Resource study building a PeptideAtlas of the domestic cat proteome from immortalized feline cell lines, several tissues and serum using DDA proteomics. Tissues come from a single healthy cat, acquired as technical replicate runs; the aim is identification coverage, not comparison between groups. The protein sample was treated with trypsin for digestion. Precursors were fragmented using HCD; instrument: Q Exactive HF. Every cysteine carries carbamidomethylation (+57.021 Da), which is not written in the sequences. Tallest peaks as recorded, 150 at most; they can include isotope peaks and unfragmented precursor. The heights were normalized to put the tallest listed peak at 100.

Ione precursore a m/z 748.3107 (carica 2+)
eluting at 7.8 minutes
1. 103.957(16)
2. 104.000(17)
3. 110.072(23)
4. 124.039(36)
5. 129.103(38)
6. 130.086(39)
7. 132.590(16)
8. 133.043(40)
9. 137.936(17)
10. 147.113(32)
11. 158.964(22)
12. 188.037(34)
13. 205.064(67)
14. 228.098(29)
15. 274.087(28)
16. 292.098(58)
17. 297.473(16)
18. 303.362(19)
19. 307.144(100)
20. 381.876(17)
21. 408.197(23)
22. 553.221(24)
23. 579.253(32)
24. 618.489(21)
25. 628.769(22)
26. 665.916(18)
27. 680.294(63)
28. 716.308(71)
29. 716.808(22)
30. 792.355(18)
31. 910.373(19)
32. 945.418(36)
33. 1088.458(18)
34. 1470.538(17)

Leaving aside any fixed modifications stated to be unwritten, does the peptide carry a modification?
Yes. To be listed: oxidation on M2.

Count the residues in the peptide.
Peptide length = 13 residues.

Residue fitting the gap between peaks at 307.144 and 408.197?
Measured gap 101.053 versus residue mass 101.048: a match to threonine (T).

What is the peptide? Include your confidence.
1. GM(+15.99)SVCHQTGNTCK (0.99)

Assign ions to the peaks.
y2 307.144, parent-CH4SO²⁺ 716.308, b2 205.064, y6 680.294, b3 292.098, imm(C(cam)) 133.043, y1-NH3 130.086, y1-H2O 129.103, y8 945.418, y5 579.253, y1 147.113, b3-CH4SO 228.098, b3-H2O 274.087, y9²⁺ 553.221, y3 408.197, imm(H) 110.072, parent-CH4SO²⁺ 13C 716.808

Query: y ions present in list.
y1, y2, y3, y5, y6, y8 and y9.

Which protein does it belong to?
Synaptophysin (SYP, A0ABI7W542), residues 238 to 250.